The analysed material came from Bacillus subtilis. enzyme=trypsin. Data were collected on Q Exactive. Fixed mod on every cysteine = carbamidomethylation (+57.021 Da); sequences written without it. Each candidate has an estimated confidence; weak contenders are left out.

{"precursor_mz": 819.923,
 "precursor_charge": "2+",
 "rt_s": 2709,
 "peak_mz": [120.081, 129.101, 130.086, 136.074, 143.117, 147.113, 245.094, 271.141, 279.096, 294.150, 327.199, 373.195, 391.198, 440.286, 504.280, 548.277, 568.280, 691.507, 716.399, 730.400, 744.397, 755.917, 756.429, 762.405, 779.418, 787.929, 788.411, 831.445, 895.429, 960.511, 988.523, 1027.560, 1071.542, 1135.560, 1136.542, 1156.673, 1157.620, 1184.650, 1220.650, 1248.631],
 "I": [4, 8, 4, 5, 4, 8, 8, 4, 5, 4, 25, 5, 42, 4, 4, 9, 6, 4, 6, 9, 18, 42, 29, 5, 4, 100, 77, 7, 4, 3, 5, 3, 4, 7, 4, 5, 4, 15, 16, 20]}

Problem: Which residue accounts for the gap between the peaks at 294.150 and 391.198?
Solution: Taking the difference yields 97.048, in agreement with proline (P), residue mass 97.053.

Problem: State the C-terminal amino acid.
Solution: Residue: lysine (K).

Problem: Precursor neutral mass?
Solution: By the relation M = (m/z − 1.00728) × 2, M is 1637.831 Da.

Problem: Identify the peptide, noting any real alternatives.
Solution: DYLRPVPFM[+15.9949]LPM[+15.9949]K
Match probability: 99%

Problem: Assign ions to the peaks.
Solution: 147.11 [y1]; 294.15 [y2]; 391.20 [y3]; 504.28 [y4]; 895.43 [y7]; 762.41 [y12²⁺]; 279.10 [b2]; 548.28 [b4]; 744.40 [b6]; 988.52 [b8]; 1135.56 [b9]; 568.28 [b9²⁺]; 1248.63 [b10]; 129.10 [y1-H2O]; 130.09 [y1-NH3]; 327.20 [y3-CH4SO]; 440.29 [y4-CH4SO]; 1027.56 [y9-CH4SO]; 120.08 [imm. F]; 136.07 [imm. Y]

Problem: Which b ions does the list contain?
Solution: b2, b4, b6, b8, b9 and b10.